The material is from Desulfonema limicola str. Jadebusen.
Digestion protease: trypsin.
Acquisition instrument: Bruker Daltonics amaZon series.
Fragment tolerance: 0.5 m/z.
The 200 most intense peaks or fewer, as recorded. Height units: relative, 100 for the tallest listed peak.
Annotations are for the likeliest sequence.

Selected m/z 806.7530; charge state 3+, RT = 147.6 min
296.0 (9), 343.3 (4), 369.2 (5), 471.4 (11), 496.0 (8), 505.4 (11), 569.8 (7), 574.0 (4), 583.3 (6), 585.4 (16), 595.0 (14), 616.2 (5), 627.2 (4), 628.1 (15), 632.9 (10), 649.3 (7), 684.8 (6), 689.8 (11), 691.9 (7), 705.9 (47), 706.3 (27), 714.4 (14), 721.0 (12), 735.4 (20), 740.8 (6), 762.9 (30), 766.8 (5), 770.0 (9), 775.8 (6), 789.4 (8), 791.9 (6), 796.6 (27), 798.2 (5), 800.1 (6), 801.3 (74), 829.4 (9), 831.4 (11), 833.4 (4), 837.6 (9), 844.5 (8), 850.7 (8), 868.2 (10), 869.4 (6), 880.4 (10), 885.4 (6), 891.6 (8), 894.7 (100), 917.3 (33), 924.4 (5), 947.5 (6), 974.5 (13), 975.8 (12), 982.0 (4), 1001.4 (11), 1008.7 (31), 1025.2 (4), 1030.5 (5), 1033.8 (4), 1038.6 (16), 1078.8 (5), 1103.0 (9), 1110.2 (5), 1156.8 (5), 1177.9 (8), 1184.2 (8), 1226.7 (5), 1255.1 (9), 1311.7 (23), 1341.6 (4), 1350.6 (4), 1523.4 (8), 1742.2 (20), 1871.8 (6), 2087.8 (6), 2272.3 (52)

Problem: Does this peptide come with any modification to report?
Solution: No modifications to list.

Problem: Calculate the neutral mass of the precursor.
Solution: 2417.237 Da, from (m/z − 1.00728) × 3.

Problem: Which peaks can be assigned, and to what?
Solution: y3 +PVK at 343.3, y5 +AG at 471.4, y6 +N at 585.4, y9 +PIV at 894.7, y10 +N at 1008.7, y14(2+) at 721.0, b5 at 649.3, b10(2+) at 628.1, b11 +G at 1311.7, b12(2+) +V at 705.9, b13(2+) +N at 762.9, b15(2+) +PI at 868.2, b16(2+) +V at 917.3, b17(2+) +N at 974.5, b19(2+) +AG at 1038.6, b21 +PV at 2272.3, y12-H2O(2+) at 574.0, b3-H2O at 369.2, b18-H2O(2+) or b18-NH3(2+) at 1001.4

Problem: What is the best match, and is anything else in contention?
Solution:
#1 DRDDFDVDYIGVNPIVNAGPVK | firm

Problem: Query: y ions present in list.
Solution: y3, y5, y6, y9, y10 and y14.

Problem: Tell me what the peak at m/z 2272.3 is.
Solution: m/z 2272.3 represents b21, namely the first 21 residues (DRDDFDVDYIGVNPIVNAGPV), charge 1+.

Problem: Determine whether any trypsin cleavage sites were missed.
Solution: Cleavage was missed after R2, for a total of 1.